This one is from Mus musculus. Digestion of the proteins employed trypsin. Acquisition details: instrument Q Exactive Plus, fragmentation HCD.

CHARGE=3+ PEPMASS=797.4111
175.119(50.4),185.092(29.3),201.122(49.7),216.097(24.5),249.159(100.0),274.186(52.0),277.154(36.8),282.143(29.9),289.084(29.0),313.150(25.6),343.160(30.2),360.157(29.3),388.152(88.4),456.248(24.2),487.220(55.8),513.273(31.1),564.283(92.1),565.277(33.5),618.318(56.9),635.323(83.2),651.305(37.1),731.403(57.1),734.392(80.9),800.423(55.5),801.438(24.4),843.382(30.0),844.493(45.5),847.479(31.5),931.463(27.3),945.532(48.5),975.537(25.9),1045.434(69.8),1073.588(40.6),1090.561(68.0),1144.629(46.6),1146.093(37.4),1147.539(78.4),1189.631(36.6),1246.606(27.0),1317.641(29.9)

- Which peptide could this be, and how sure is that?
  RTGDAISVMSEVAQTLLTQDVR - 90%

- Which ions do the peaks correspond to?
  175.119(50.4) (y1),185.092(29.3) (?),201.122(49.7) (?),216.097(24.5) (?),249.159(100.0) (?),274.186(52.0) (y2),277.154(36.8) (?),282.143(29.9) (?),289.084(29.0) (?),313.150(25.6) (?),343.160(30.2) (internal-QDV),360.157(29.3) (?),388.152(88.4) (?),456.248(24.2) (?),487.220(55.8) (?),513.273(31.1) (?),564.283(92.1) (?),565.277(33.5) (?),618.318(56.9) (y5),635.323(83.2) (?),651.305(37.1) (?),731.403(57.1) (y6),734.392(80.9) (?),800.423(55.5) (b8),801.438(24.4) (?),843.382(30.0) (?),844.493(45.5) (y7),847.479(31.5) (?),931.463(27.3) (b9),945.532(48.5) (y8),975.537(25.9) (?),1045.434(69.8) (?),1073.588(40.6) (y9),1090.561(68.0) (?),1144.629(46.6) (y10),1146.093(37.4) (?),1147.539(78.4) (b11),1189.631(36.6) (?),1246.606(27.0) (b12),1317.641(29.9) (b13)

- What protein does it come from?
  1-acyl-sn-glycerol-3-phosphate acyltransferase alpha (Agpat1, O35083), residues 148 to 169.

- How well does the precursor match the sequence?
  Expected m/z 797.4163; deviation -6.5 ppm.